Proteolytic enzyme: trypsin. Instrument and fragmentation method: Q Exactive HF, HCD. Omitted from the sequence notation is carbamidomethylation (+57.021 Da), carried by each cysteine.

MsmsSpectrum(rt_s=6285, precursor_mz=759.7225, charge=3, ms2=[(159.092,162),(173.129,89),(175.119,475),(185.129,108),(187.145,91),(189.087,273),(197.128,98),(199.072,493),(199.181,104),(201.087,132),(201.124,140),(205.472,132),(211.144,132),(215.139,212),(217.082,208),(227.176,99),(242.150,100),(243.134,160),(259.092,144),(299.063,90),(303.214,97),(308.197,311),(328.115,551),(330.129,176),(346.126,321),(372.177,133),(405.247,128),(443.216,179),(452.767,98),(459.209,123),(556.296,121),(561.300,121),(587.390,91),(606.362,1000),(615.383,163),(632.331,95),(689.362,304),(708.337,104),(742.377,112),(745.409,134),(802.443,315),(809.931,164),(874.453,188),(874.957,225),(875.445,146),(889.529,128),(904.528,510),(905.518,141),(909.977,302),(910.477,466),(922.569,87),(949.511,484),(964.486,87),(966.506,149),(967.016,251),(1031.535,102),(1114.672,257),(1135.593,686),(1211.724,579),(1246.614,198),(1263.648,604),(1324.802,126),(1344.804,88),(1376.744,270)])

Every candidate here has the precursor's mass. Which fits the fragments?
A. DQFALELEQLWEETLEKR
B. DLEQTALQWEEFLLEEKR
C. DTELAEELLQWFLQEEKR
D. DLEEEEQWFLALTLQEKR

The answer is C. Ion types: b and y; matched: 2 for A, 3 for B, 18 for C and 2 for D.

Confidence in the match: very high
Interpreted peaks:
159.092	imm(W)
175.119	y1
185.129	int. LA
189.087	a2
199.072	b2-H2O
199.181	int. LL-CO
201.087	int. AE
215.139	int. EL-CO
217.082	b2
227.176	int. LL
242.150	int. LQ
243.134	int. EL
259.092	int. EE
303.214	y2
328.115	b3-H2O
330.129	int. AEE
346.126	b3
372.177	int. EEL
443.216	int. ELAE
459.209	b4
561.300	y4
632.331	y9++
689.362	y5
745.409	y11++
802.443	y6
809.931	y12++
874.453	y13++
874.957	y13++ 13C
909.977	y14++
910.477	y14++ 13C
949.511	y7
966.506	y15++
967.016	y15++ 13C
1135.593	y8
1246.614	y9-NH3
1263.648	y9
1376.744	y10